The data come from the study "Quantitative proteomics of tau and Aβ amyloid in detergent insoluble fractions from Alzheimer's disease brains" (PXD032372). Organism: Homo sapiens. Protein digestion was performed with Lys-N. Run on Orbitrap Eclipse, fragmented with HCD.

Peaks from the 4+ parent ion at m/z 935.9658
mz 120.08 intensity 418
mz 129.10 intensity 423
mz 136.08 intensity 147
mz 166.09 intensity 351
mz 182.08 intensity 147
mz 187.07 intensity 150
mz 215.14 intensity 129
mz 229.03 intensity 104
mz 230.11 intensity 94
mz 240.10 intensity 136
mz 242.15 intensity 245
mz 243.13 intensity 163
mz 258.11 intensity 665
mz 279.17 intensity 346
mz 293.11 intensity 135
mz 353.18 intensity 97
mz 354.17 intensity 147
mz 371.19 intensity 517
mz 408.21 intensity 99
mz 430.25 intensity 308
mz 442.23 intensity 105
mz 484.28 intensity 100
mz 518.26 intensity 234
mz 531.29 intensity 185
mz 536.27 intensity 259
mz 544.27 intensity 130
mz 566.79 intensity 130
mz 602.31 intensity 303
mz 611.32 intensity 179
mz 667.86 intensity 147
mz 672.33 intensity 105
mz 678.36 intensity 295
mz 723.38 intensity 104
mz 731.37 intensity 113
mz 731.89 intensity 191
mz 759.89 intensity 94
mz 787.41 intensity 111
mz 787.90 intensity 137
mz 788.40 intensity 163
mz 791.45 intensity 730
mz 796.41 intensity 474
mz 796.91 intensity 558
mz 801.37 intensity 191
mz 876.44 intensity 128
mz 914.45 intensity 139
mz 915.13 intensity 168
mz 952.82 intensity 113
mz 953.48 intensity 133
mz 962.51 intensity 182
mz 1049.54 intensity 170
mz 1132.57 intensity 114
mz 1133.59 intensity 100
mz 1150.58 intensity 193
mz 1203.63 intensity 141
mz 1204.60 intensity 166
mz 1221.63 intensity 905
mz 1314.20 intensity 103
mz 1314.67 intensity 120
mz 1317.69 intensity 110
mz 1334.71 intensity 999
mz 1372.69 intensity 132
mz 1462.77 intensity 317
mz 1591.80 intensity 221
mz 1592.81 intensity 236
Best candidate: KVFDEFK[Carbamidomethyl]PLVEEPQNLIKQNC[Carbamidomethyl]ELFEQLGEY
Est. probability: 0.05
Also possible: KVFD[Carbamidomethyl]EFKPLVEEPQNLIKQNC[Carbamidomethyl]ELFEQLGEY 0.05; KVFDE[Carbamidomethyl]FKPLVEEPQNLIKQNC[Carbamidomethyl]ELFEQLGEY 0.05; KVFDEFKPLVEE[Carbamidomethyl]PQNLIKQNC[Carbamidomethyl]ELFEQLGEY 0.05
The peaks do not settle the modification site.
Measured neutral mass: 3739.834 Da
Labelled peaks (first sequence):
mz 120.08 intensity 418 [imm. F]
mz 129.10 intensity 423 [n/a]
mz 136.08 intensity 147 [imm. Y]
mz 166.09 intensity 351 [n/a]
mz 182.08 intensity 147 [y1]
mz 187.07 intensity 150 [n/a]
mz 215.14 intensity 129 [n/a]
mz 229.03 intensity 104 [n/a]
mz 230.11 intensity 94 [n/a]
mz 240.10 intensity 136 [n/a]
mz 242.15 intensity 245 [n/a]
mz 243.13 intensity 163 [n/a]
mz 258.11 intensity 665 [n/a]
mz 279.17 intensity 346 [n/a]
mz 293.11 intensity 135 [y2-H2O]
mz 353.18 intensity 97 [n/a]
mz 354.17 intensity 147 [n/a]
mz 371.19 intensity 517 [n/a]
mz 408.21 intensity 99 [n/a]
mz 430.25 intensity 308 [n/a]
mz 442.23 intensity 105 [n/a]
mz 484.28 intensity 100 [n/a]
mz 518.26 intensity 234 [n/a]
mz 531.29 intensity 185 [n/a]
mz 536.27 intensity 259 [n/a]
mz 544.27 intensity 130 [n/a]
mz 566.79 intensity 130 [n/a]
mz 602.31 intensity 303 [n/a]
mz 611.32 intensity 179 [n/a]
mz 667.86 intensity 147 [n/a]
mz 672.33 intensity 105 [n/a]
mz 678.36 intensity 295 [n/a]
mz 723.38 intensity 104 [n/a]
mz 731.37 intensity 113 [n/a]
mz 731.89 intensity 191 [n/a]
mz 759.89 intensity 94 [b12++]
mz 787.41 intensity 111 [n/a]
mz 787.90 intensity 137 [n/a]
mz 788.40 intensity 163 [n/a]
mz 791.45 intensity 730 [n/a]
mz 796.41 intensity 474 [n/a]
mz 796.91 intensity 558 [n/a]
mz 801.37 intensity 191 [n/a]
mz 876.44 intensity 128 [n/a]
mz 914.45 intensity 139 [n/a]
mz 915.13 intensity 168 [b22+++]
mz 952.82 intensity 113 [b23+++]
mz 953.48 intensity 133 [n/a]
mz 962.51 intensity 182 [n/a]
mz 1049.54 intensity 170 [n/a]
mz 1132.57 intensity 114 [n/a]
mz 1133.59 intensity 100 [n/a]
mz 1150.58 intensity 193 [n/a]
mz 1203.63 intensity 141 [n/a]
mz 1204.60 intensity 166 [n/a]
mz 1221.63 intensity 905 [n/a]
mz 1314.20 intensity 103 [n/a]
mz 1314.67 intensity 120 [n/a]
mz 1317.69 intensity 110 [n/a]
mz 1334.71 intensity 999 [n/a]
mz 1372.69 intensity 132 [b11-NH3]
mz 1462.77 intensity 317 [n/a]
mz 1591.80 intensity 221 [n/a]
mz 1592.81 intensity 236 [n/a]